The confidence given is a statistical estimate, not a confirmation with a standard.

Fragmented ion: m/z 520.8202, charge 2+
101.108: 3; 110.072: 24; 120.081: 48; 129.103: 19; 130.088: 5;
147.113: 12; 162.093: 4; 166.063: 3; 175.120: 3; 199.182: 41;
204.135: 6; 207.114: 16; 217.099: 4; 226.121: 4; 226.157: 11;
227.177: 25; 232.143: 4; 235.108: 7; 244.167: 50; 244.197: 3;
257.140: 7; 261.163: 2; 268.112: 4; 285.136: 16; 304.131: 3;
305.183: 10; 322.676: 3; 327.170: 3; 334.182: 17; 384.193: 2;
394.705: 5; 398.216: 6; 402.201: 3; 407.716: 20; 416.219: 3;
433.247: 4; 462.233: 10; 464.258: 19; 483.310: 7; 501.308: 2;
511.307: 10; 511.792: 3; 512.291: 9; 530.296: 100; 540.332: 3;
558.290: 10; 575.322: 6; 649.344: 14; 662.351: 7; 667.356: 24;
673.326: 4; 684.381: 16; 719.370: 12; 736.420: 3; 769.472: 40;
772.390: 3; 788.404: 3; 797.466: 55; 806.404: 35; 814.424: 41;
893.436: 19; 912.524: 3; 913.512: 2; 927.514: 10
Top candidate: GRNLVSGLPK (very likely)
Modified residues: none
Precursor error: +11.5 ppm
Intensity explained: 30%
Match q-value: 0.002
Protein match: Cell shape-determining protein MreB (mreB, A0A8S0W6C3)
Protein positions: 250-259
Measured neutral mass: 1039.626 Da
Order not shown by the fragments: G1-V5, S6-G7
Assignments:
101.108: 3 <Imm-K>; 110.072: 24 <none>; 120.081: 48 <none>; 129.103: 19 <y1-H2O+>; 130.088: 5 <y1-NH3+>;
147.113: 12 <y1+>; 162.093: 4 <none>; 166.063: 3 <none>; 175.120: 3 <none>; 199.182: 41 <none>;
204.135: 6 <none>; 207.114: 16 <none>; 217.099: 4 <none>; 226.121: 4 <none>; 226.157: 11 <y2-H2O+>;
227.177: 25 <none>; 232.143: 4 <none>; 235.108: 7 <none>; 244.167: 50 <y2+>; 244.197: 3 <none>;
257.140: 7 <none>; 261.163: 2 <none>; 268.112: 4 <none>; 285.136: 16 <none>; 304.131: 3 <none>;
305.183: 10 <none>; 322.676: 3 <none>; 327.170: 3 <none>; 334.182: 17 <b7-NH3++>; 384.193: 2 <none>;
394.705: 5 <none>; 398.216: 6 <none>; 402.201: 3 <none>; 407.716: 20 <none>; 416.219: 3 <none>;
433.247: 4 <none>; 462.233: 10 <none>; 464.258: 19 <none>; 483.310: 7 <internal RNLV>; 501.308: 2 <y5+>;
511.307: 10 <none>; 511.792: 3 <none>; 512.291: 9 <none>; 530.296: 100 <none>; 540.332: 3 <b5+>;
558.290: 10 <none>; 575.322: 6 <none>; 649.344: 14 <none>; 662.351: 7 <none>; 667.356: 24 <b7-NH3+>;
673.326: 4 <none>; 684.381: 16 <b7+>; 719.370: 12 <none>; 736.420: 3 <none>; 769.472: 40 <a8+>;
772.390: 3 <none>; 788.404: 3 <none>; 797.466: 55 <b8+>; 806.404: 35 <none>; 814.424: 41 <none>;
893.436: 19 <none>; 912.524: 3 <none>; 913.512: 2 <none>; 927.514: 10 <none>
Likely co-fragmented peptide: FSSGSLTEGR, charge 2, m/z 520.76; its peaks: y1+ 175.120, y2+ 232.143, b2+ 235.108, y4+ 462.233, y5+ 575.322, y6+ 662.351, y7+ 719.370, y8+ 806.404, y9+ 893.436

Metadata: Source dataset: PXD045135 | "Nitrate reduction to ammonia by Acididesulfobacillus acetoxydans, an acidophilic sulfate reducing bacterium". The sample derives from Acididesulfobacillus acetoxydans. The sample was digested using trypsin. For these measurements the instrument was Orbitrap Exploris 480 and fragmentation was done by HCD.